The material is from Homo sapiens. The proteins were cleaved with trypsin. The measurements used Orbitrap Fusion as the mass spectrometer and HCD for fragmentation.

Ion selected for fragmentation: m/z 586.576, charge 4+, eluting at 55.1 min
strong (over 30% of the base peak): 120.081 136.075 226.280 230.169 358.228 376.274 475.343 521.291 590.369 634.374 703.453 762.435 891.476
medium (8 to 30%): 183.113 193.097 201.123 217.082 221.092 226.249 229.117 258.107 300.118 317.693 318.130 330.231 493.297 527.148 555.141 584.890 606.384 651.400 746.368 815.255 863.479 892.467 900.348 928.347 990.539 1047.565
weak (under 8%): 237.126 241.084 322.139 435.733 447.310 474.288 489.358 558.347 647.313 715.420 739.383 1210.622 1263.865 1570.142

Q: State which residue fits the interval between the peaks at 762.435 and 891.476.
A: Measured gap 129.041 versus residue mass 129.043: a match to glutamate (E).

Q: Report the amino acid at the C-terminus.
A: K = lysine.

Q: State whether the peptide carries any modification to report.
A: Yes, report a TMT 6/10/11-plex tag on the N-terminus and a TMT 6/10/11-plex tag on K16.

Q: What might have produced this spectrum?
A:
1) [TMT6plex]-QYLQEVGYTDTILDVK[TMT6plex] | secure

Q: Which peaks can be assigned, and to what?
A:
  136.075 Y immonium
  193.097 int(GY-CO)
  201.123 int(EV-CO)
  217.082 int(TD)
  221.092 int(GY)
  229.117 int(EV)
  230.169 whole tag
  258.107 int(QE)
  300.118 int(TDT-H2O)
  318.130 int(TDT)
  322.139 int(GYT)
  330.231 a1
  358.228 b1
  376.274 y1
  475.343 y2
  493.297 a2
  521.291 b2
  590.369 y3
  606.384 a3
  634.374 b3
  703.453 y4
  762.435 b4
  863.479 a5
  891.476 b5
  990.539 b6
  1047.565 b7
  1210.622 b8

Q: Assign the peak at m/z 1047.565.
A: m/z: 1047.565 | Ion: b7 | Description: the first 7 residues (QYLQEVG), charge 1+

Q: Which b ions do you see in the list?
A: b1, b2, b3, b4, b5, b6, b7 and b8.

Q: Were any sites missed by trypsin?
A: Zero missed sites.

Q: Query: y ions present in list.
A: y1, y2, y3 and y4.